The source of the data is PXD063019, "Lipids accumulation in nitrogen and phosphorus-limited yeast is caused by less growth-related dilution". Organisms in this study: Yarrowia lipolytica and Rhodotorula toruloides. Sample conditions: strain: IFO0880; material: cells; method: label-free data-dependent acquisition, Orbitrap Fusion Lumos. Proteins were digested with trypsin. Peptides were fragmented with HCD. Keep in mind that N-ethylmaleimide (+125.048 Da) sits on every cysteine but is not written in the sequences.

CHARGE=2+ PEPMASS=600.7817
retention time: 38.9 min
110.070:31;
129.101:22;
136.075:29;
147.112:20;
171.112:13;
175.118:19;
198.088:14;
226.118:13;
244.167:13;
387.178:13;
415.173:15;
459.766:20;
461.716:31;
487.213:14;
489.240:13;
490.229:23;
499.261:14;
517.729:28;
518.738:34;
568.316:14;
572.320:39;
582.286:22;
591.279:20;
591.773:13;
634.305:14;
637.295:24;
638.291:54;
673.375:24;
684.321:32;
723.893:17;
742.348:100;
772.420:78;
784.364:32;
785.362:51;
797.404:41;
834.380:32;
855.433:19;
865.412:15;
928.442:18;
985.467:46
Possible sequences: {"GSAGMLDYSATK": "90%"}
Elemental formula: C50H81N13O19S
Calculated mass: 1199.5492 Da
Mass error: -0.3 ppm
Explained intensity: 22%
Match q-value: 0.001
Neutral mass: 1199.549 Da
Residues the ladder does not order: G1-A3, D7-T11
Identified fragments: {"129.10": "y1-H2O", "136.08": "imm Y", "147.11": "y1", "198.09": "b3-H2O", "591.77": "parent-H2O(2+)", "684.32": "y6", "797.40": "y7", "928.44": "y8", "985.47": "y9"}